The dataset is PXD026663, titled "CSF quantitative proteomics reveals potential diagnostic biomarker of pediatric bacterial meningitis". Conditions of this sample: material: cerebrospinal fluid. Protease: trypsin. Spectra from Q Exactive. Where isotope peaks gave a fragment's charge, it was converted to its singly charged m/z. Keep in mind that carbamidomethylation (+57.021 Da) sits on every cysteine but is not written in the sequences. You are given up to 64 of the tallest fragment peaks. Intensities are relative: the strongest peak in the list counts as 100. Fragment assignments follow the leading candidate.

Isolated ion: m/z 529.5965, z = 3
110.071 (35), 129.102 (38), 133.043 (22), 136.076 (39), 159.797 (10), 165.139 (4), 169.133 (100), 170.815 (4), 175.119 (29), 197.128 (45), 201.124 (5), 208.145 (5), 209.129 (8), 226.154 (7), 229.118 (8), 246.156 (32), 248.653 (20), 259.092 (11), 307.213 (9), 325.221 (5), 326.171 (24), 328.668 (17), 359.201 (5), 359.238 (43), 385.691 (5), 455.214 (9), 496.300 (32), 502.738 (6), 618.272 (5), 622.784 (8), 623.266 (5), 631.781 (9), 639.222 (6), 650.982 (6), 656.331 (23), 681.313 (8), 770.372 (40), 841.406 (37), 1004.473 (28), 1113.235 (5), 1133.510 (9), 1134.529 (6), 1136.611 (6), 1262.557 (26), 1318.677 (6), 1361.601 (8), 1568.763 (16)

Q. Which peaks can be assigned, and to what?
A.
  175.119 y(1) +R
  246.156 y(2) +A
  359.238 y(3) +L
  496.300 y(4) +H
  248.653 y(4) 2+
  656.331 y(5) +C
  328.668 y(5) 2+
  770.372 y(6) +N
  385.691 y(6) 2+
  841.406 y(7) +A
  1004.473 y(8) +Y
  502.738 y(8) 2+
  1133.510 y(9) +E
  1262.557 y(10) +E
  631.781 y(10) 2+
  1361.601 y(11) +V
  681.313 y(11) 2+
  226.154 b(2) +KP
  325.221 b(3) +V
  622.784 y(10)-H2O 2+
  623.266 y(10)-NH3 2+
  208.145 b(2)-H2O
  209.129 b(2)-NH3
  307.213 b(3)-H2O
  169.133 internal-PV-CO
  197.128 internal-PV
  201.124 internal-VE-CO
  229.118 internal-VE
  259.092 internal-EE
  326.171 internal-PVE
  455.214 internal-PVEE
  618.272 internal-PVEEY
  110.071 immonium H
  133.043 immonium C(cam)
  136.076 immonium Y

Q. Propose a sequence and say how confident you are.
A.
  KPVEEYANCHLAR	0.99